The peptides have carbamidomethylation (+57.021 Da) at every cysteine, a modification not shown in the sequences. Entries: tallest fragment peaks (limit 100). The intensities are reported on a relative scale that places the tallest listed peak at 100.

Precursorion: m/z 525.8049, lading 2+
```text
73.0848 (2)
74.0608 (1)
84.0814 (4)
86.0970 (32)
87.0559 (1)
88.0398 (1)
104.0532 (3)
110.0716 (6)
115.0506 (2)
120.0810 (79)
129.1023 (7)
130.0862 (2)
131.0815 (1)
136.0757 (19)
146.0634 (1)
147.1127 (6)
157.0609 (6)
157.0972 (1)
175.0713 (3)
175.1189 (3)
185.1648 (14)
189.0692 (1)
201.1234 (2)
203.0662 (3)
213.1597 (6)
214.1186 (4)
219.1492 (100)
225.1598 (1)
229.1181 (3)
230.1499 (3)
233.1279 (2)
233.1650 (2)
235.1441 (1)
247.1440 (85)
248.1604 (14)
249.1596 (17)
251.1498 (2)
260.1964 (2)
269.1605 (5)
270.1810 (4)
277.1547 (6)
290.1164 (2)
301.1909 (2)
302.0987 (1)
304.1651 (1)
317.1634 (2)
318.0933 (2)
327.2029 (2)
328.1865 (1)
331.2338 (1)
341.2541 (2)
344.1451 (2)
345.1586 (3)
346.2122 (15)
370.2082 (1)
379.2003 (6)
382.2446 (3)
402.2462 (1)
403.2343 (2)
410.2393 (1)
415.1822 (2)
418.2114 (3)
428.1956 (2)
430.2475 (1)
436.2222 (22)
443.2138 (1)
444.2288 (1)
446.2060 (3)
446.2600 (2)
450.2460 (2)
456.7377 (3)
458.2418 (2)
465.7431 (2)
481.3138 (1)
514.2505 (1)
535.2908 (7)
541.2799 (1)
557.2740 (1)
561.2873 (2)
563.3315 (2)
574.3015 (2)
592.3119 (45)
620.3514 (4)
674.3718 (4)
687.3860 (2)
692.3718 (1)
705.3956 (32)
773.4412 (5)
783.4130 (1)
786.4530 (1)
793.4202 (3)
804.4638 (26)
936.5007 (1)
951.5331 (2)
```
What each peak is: 147.1127 -> y1 +K; 248.1604 -> y2 +T; 379.2003 -> y3 +M; 436.2222 -> y4 +G; 535.2908 -> y5 +V; 592.3119 -> y6 +G; 705.3956 -> y7 +I; 804.4638 -> y8 +V; 951.5331 -> y9 +F; 247.1440 -> b2 +VF; 346.2122 -> b3 +V; 129.1023 -> y1-H2O; 130.0862 -> y1-NH3; 230.1499 -> y2-H2O; 418.2114 -> y4-H2O; 574.3015 -> y6-H2O; 687.3860 -> y7-H2O; 786.4530 -> y8-H2O; 219.1492 -> a2; 157.0972 -> internal GV; 185.1648 -> internal VI-CO; 189.0692 -> internal GM; 213.1597 -> internal VI; 214.1186 -> internal GVG; 270.1810 -> internal VIG; 290.1164 -> internal GMT; 327.2029 -> internal IGVG; 345.1586 -> internal GVGM; 74.0608 -> T immonium; 84.0814 -> K-NH3 immonium; 86.0970 -> L/I immonium; 104.0532 -> M immonium; 120.0810 -> F immonium
ID: VFVIGVGMTK
Conf.: 99%
Precursor error: +0.9 ppm
Share of listed intensity explained: 76%
Backbone bonds with an ion: 9 of 9
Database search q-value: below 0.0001
Species: Dicentrarchus labrax

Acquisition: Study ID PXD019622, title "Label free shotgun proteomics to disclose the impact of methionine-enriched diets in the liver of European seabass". Taxonomy: Dicentrarchus labrax. Experimental condition: material: liver; time: 85 days of feeding. The proteins underwent trypsin digestion. What were the spectra measured on? Q Exactive.